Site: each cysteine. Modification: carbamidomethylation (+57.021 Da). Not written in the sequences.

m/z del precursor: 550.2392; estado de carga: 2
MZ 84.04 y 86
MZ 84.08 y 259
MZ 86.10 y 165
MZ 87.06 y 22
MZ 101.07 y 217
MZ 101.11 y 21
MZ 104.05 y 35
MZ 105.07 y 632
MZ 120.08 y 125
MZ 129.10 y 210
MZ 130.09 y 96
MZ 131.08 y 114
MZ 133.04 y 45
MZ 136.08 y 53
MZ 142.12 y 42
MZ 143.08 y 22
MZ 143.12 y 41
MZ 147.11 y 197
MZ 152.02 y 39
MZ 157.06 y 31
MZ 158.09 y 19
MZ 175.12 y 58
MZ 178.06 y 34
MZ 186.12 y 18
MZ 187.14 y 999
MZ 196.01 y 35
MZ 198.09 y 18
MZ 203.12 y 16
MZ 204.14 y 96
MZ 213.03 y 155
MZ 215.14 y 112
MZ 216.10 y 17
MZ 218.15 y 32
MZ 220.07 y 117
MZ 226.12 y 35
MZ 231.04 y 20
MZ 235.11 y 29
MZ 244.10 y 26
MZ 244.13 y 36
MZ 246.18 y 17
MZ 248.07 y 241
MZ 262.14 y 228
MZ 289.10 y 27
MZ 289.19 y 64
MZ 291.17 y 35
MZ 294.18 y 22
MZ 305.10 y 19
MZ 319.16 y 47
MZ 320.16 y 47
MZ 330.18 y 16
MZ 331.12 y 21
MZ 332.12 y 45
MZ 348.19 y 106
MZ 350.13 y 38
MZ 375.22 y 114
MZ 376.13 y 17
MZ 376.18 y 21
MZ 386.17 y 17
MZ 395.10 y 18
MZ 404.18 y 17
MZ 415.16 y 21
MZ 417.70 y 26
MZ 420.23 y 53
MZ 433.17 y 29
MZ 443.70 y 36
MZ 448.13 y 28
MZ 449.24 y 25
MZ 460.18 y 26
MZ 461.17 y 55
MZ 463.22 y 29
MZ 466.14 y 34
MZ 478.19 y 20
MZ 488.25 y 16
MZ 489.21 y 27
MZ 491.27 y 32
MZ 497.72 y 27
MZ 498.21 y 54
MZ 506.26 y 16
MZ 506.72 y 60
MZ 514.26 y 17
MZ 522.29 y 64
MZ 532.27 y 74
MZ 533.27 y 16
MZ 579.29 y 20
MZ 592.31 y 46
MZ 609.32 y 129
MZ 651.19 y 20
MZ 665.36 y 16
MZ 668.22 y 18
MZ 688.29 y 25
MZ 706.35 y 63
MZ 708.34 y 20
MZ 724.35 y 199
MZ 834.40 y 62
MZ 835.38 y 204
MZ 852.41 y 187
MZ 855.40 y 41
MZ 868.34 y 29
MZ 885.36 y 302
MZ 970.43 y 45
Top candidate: SCQDSFLDK
Posterior probability: 99%
Modified residues: only the fixed ones
Formula: C45H70N12O18S
Error: -1.2 ppm
Share of listed intensity explained: 43%
Cleavages seen: 8 of 8
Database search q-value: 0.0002
Protein: ATP synthase subunit alpha (atpA_1, D8DY97)
Organism: Segatella baroniae
Fragment annotation: 84.04 is imm. Q-NH3 | 84.08 is imm. K-NH3 | 86.10 is imm. L/I | 101.07 is imm. Q | 101.11 is imm. K | 120.08 is imm. F | 129.10 is y1-H2O | 130.09 is y1-NH3 | 133.04 is imm. C(cam) | 147.11 is y1 | 220.07 is a2 | 244.13 is y2-H2O | 248.07 is b2 | 262.14 is y2 | 331.12 is int(QDS) | 332.12 is int(DSF-H2O) | 350.13 is int(DSF) | 375.22 is y3 | 376.13 is b3 | 417.70 is y7-H2O++ | 463.22 is int(DSFL) | 478.19 is int(QDSF) | 497.72 is y8-H2O++ | 498.21 is y8-NH3++ | 506.72 is y8++ | 522.29 is y4 | 609.32 is y5 | 724.35 is y6 | 834.40 is y7-H2O | 835.38 is y7-NH3 | 852.41 is y7
Apparently also in the isolation window: KDFEEQFR (2+), giving 175.12 is y1 | 579.29 is y4 | 708.34 is y5 | 855.40 is y6 | 970.43 is y7

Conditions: Species of origin: Segatella baroniae B14. Experimental condition: strain: B14; material: cells; medium: M2-B. Cleavage enzyme: trypsin. The instrument was Q Exactive HF, and the fragmentation method was HCD.